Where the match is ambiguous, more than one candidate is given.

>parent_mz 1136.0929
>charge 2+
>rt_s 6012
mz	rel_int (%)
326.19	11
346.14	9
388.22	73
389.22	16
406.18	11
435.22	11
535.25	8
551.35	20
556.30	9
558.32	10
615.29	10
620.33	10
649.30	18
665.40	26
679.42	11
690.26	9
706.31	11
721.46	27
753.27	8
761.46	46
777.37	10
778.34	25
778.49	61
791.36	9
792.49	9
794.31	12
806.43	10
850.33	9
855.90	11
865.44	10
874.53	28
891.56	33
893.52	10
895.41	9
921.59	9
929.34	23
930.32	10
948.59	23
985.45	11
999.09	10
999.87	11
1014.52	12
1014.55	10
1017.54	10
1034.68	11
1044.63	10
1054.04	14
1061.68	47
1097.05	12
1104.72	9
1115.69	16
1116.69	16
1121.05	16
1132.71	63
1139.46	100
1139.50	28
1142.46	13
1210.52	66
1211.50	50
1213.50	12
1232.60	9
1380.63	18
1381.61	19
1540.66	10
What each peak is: y(4) = 388.22, y(5) = 535.25, y(6) = 649.30, y(7) = 778.34, y(8) = 929.34, y(10) = 1139.46, y(11) = 1210.52, y(13) = 1380.63, b(5) = 551.35, b(6) = 665.40, b(7) = 778.49, b(8) = 891.56, b(9) = 948.59, b(10) = 1061.68, b(11) = 1132.71, b(7)-NH3 = 761.46, b(8)-NH3 = 874.53, b(10)-NH3 = 1044.63, b(11)-NH3 = 1115.69, a(11) = 1104.72, b(11)-NH3 13C = 1116.69
Putative peptide: LNLPINIIGLAPLC[+47.9847]ENM[+15.9949]PSGK
How sure: 0.90
Other candidates: none
Chemical formula: C98H167N25O32S2; Theoretical neutral mass: 2270.1650 Da; Error: +2.7 ppm; Matched intensity: 58%; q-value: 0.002; Source protein: Cytosol aminopeptidase (LAP3, P28838); Location: 322-342; Neutral mass: 2270.171 Da

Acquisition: Sample from Homo sapiens. Conditions of this sample: material: cerebral cortex; clinical group: Alzheimer disease; extract: sarkosyl-insoluble fraction. Peptides were generated by digestion with trypsin. Which instrument? timsTOF Pro.